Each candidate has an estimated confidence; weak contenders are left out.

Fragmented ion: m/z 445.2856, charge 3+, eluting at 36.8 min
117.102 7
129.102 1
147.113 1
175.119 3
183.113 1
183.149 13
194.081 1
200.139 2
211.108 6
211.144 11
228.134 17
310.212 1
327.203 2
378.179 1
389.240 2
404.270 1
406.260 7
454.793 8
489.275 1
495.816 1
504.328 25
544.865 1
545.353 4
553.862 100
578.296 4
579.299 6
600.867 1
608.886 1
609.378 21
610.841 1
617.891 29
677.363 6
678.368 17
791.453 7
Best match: VQVVTLLLHRR (99%)
PTMs: none
Error: -0.3 ppm
Ions assigned:
117.102 7 unknown
129.102 1 unknown
147.113 1 unknown
175.119 3 y1+
183.113 1 unknown
183.149 13 unknown
194.081 1 unknown
200.139 2 a2+
211.108 6 b2-NH3+
211.144 11 unknown
228.134 17 b2+
310.212 1 unknown
327.203 2 b3+
378.179 1 unknown
389.240 2 unknown
404.270 1 y6++
406.260 7 unknown
454.793 8 y7++
489.275 1 unknown
495.816 1 y8-NH3++
504.328 25 y8++
544.865 1 unknown
545.353 4 y9-NH3++
553.862 100 y9++
578.296 4 unknown
579.299 6 unknown
600.867 1 unknown
608.886 1 y10-H2O++
609.378 21 y10-NH3++
610.841 1 unknown
617.891 29 y10++
677.363 6 unknown
678.368 17 unknown
791.453 7 unknown

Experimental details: Experimental condition: run type: standard. The experiment used HCD for fragmentation. Source: synthetic peptides.